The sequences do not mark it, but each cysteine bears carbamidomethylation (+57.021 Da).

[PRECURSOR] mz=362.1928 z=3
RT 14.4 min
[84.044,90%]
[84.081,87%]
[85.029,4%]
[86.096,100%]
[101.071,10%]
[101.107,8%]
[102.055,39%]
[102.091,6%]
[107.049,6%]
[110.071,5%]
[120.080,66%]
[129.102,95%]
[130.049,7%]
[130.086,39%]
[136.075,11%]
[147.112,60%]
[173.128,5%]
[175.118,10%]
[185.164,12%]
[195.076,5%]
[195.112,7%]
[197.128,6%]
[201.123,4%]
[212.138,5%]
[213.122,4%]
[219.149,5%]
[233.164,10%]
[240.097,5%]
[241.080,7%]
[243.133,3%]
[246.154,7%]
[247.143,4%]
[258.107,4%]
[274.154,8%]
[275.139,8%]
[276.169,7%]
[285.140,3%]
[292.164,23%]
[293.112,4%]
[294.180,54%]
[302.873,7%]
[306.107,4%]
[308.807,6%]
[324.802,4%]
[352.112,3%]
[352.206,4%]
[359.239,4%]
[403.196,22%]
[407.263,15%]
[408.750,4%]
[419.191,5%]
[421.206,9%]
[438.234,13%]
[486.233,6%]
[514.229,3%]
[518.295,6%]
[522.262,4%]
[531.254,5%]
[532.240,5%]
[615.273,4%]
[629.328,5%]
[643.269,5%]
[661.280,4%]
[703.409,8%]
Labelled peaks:
| m/z | ion |
|---|---|
| 147.112 | y1 |
| 294.180 | y2 |
| 407.263 | y3 |
| 292.164 | b2 |
| 421.206 | b3 |
| 275.139 | b4++ |
| 129.102 | y1-H2O |
| 130.086 | y1-NH3 |
| 276.169 | y2-H2O |
| 518.295 | y4-H2O |
| 274.154 | b2-H2O |
| 403.196 | b3-H2O |
| 531.254 | b4-H2O |
| 532.240 | b4-NH3 |
| 661.280 | b5-NH3 |
| 101.107 | a1 |
| 240.097 | EQ-H2O internal |
| 243.133 | EL internal |
| 258.107 | EQ internal |
| 293.112 | YE internal |
| 84.044 | imm E-H2O |
| 84.081 | imm K-NH3 |
| 86.096 | imm L/I |
| 101.071 | imm Q |
| 102.055 | imm E |
| 120.080 | imm F |
| 136.075 | imm Y |
Proposed sequence: KYEQELFK (0.99)
Chemical formula: C51H77N11O15 | Calculated monoisotopic mass: 1083.5601 Da | Mass error: -3.2 ppm | Intensity explained: 79% | Observed mass: 1083.557 Da | Order not shown by the fragments: K1-Y2

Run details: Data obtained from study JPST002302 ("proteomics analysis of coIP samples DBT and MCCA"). Organism(s): Mus musculus. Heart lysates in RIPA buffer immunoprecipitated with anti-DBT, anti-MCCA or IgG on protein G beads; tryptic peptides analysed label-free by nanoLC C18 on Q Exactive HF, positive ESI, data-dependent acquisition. Sample conditions: genotype: wild type; treatment: anti-DBT antibody pull-down. The enzyme used for digestion was trypsin. The technique used to fragment the peptides was HCD.